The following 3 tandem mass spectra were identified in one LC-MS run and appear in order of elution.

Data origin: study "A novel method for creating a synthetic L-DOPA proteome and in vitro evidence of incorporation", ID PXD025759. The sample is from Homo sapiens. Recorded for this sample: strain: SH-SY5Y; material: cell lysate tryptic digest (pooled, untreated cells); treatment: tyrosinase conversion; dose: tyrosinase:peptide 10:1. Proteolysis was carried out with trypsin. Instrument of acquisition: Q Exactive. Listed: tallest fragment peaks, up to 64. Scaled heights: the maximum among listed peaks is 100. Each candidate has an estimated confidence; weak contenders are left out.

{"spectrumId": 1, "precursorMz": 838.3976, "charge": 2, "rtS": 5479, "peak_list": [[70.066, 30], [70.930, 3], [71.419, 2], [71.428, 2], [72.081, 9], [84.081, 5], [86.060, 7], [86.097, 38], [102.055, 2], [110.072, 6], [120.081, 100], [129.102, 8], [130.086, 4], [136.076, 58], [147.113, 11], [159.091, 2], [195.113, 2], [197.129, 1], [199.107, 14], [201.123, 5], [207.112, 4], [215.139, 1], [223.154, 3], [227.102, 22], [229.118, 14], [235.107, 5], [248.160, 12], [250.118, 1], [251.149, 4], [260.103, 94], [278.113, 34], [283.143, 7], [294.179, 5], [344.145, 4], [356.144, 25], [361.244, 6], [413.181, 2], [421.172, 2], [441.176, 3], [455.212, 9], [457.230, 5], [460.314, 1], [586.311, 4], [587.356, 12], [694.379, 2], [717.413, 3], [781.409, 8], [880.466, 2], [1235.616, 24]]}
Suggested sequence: (+43.01)-SFYPEEVSSM(+15.99)VLTK [fairly high]
Modifications: carbamylation on the N-terminus and oxidation on M10; From protein: Heat shock cognate 71 kDa protein (HSPA8, P11142)
Annotated peaks: 120.08 immonium F, 260.10 b2-18, 136.08 immonium Y, 86.10 immonium L/I, 278.11 b2, 70.07 immonium P, 356.14 int. PEE, 1235.62 y11, 227.10 int. PE, 229.12 int. EV, 199.11 int. PE-28, 248.16 y2, 147.11 y1, 455.21 int. PEEV, 72.08 immonium V, 129.10 y1-18, 781.41 y7, 361.24 y3, 201.12 int. EV-28, 84.08 immonium K-17, 130.09 y1-17, 717.41 y7-64, 441.18 b3, 413.18 a3, 102.06 immonium E, 421.17 int. VSSM(+15.99), 694.38 y6, 250.12 a2, 215.14 int. LT, 460.31 y4, 197.13 int. LT-18

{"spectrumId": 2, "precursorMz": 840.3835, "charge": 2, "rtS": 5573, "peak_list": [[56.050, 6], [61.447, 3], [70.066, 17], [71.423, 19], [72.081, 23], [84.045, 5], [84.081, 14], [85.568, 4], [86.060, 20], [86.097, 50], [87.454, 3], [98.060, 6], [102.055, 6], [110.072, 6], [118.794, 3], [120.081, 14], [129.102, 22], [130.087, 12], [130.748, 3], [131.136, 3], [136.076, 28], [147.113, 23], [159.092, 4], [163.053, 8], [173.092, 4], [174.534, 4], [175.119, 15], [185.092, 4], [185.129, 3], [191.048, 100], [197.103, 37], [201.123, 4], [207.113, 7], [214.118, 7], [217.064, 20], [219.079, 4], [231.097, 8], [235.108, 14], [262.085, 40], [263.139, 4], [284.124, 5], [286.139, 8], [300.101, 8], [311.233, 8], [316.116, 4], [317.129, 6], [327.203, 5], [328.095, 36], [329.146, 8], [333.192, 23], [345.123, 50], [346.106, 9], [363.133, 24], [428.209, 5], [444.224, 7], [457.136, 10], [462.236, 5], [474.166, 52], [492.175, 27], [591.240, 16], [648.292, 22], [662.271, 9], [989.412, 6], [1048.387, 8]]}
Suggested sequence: (+43.01)-M(+15.99)ATEVAADALGEEWK [fairly high]
Modifications: carbamylation on the N-terminus and oxidation on M1; From protein: Small ribosomal subunit protein eS6 (RPS6, P62753)
Annotated peaks: 191.05 b1, 474.17 b4-18, 86.10 immonium L/I, 345.12 b3-18, 262.09 b2, 492.18 b4, 363.13 b3, 333.19 y2, 147.11 y1, 72.08 immonium V, 129.10 y1-18, 648.29 y5, 591.24 b5, 84.08 immonium K-17, 130.09 y1-17, 662.27 b6, 329.15 int. AADA, 163.05 a1, 231.10 int. TE, 444.22 y3-18, 102.06 immonium E, 84.05 immonium E-18, 462.24 y3, 159.09 immonium W, 173.09 int. AT, 316.12 int. GEE, 185.13 int. AL

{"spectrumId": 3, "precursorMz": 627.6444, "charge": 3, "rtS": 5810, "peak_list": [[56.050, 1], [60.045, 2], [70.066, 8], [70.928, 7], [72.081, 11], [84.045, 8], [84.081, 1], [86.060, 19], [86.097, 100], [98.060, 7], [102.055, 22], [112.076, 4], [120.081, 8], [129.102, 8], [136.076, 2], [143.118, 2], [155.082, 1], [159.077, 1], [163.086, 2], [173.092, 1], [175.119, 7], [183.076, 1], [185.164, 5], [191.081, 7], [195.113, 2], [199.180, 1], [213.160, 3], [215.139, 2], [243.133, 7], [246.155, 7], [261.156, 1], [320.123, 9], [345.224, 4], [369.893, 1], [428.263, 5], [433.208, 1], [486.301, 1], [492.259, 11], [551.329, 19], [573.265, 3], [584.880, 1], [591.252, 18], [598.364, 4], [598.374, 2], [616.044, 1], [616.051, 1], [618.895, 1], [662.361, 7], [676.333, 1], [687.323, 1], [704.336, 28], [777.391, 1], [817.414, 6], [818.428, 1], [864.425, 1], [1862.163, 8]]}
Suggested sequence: (+43.01)-RFDEILEASDGIM(+15.99)VAR [fairly high]
Modifications: carbamylation on the N-terminus and oxidation on M13; From protein: Pyruvate kinase PKM (PKM, P14618)
Annotated peaks: 86.10 immonium L/I, 704.34 b5, 102.06 immonium E, 591.25 b4, 492.26 y4, 72.08 immonium V, 120.08 immonium F, 84.05 immonium E-18, 246.16 y2, 662.36 y6, 243.13 int. EI, 175.12 y1, 817.41 b6, 428.26 y4-64, 598.36 y6-64, 345.22 y3, 215.14 int. EI-28, 60.05 immonium S, 159.08 int. AS, 777.39 y7, 864.43 y8